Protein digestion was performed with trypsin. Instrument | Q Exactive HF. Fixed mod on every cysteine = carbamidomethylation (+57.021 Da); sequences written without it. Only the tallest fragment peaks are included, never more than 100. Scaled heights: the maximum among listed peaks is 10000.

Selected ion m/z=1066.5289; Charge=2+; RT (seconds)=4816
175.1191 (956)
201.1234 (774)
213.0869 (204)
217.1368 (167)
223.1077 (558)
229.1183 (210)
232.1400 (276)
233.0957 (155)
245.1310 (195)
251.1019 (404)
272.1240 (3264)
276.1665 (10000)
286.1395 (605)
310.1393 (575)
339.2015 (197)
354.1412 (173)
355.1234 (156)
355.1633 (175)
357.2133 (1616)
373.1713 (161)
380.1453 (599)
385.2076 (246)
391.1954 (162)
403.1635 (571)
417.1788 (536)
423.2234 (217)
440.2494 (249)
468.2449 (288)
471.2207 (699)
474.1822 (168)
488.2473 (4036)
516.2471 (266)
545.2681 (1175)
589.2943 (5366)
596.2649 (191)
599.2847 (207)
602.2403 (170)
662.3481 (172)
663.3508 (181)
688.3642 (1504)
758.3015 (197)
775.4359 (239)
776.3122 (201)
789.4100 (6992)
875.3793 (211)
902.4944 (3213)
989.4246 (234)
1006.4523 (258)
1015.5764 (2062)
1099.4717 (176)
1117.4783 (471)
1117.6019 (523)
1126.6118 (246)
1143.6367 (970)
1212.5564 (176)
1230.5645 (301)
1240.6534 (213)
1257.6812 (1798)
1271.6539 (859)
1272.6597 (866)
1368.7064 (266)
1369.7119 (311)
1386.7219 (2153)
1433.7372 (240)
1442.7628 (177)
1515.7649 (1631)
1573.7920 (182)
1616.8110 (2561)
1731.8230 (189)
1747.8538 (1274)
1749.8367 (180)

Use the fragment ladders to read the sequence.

The precursor sits at m/z 1066.5289 with charge 2+, so the neutral mass is 2131.043 Da.

Here is the y series, read from the C-terminus and starting from water plus a proton (19.018):
y1 175.1191: +156.1013 = R
y2 276.1665: +101.0474 = T
y3 391.1954: +115.0289 = D
y4 488.2473: +97.0519 = P
y5 589.2943: +101.0470 = T
y6 688.3642: +99.0699 = V
y7 789.4100: +101.0458 = T
y8 902.4944: +113.0844 = L/I
y9 1015.5764: +113.0820 = L/I
y10 1143.6367: +128.0603 = Q
y11 1257.6812: +114.0445 = N
y12 1386.7219: +129.0407 = E
y13 1515.7649: +129.0430 = E
y14 1616.8110: +101.0461 = T
y15 1747.8538: +131.0428 = M
The whole peptide (MH+) lies 384.20 above the last y ion, matching a gap (residues unknown)

Series: b; read from: N-terminus; start: a proton (1.007):
b ion 272.1240: +271.1167 = a gap consistent with D + R
b ion 385.2076: +113.0836 = L/I
b ion 516.2471: +131.0395 = M
b ion 875.3793: +359.1322 = a gap (residues unknown)
b ion 989.4246: +114.0453 = N
b ion 1117.4783: +128.0537 = Q
b ion 1230.5645: +113.0862 = L/I

Partial sequence: (271.1167 Da)LMTEENQLLTVTPDTR. Mass does not tell L from I, so L stands for either.

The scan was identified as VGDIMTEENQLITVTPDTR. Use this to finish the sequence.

271.1167: VGD, 271.117 by calculation
The whole peptide comes to 2131.047 Da, against 2131.043 measured.

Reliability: 99%
Marked peaks: 175.12 y1 +R, 276.17 y2 +T, 391.20 y3 +D, 488.25 y4 +P, 589.29 y5 +T, 688.36 y6 +V, 789.41 y7 +T, 902.49 y8 +I, 1015.58 y9 +L, 1143.64 y10 +Q, 1257.68 y11 +N, 1386.72 y12 +E, 1515.76 y13 +E, 1616.81 y14 +T, 1747.85 y15 +M, 272.12 b3 +VGD, 385.21 b4 +I, 516.25 b5 +M, 875.38 b8 +TEE, 989.42 b9 +N, 1117.48 b10 +Q, 1230.56 b11 +L, 471.22 y4-NH3, 1126.61 y10-NH3, 1240.65 y11-NH3, 1368.71 y12-H2O, 599.28 b6-H2O, 1099.47 b10-H2O, 1212.56 b11-H2O, 357.21 a4, 201.12 internal TV, 213.09 internal PD, 217.14 internal IM-CO, 229.12 internal DI, 233.10 internal MT, 245.13 internal IM, 286.14 internal GDI, 417.18 internal GDIM, 474.18 internal TEEN, 1369.71 y12-H2O+i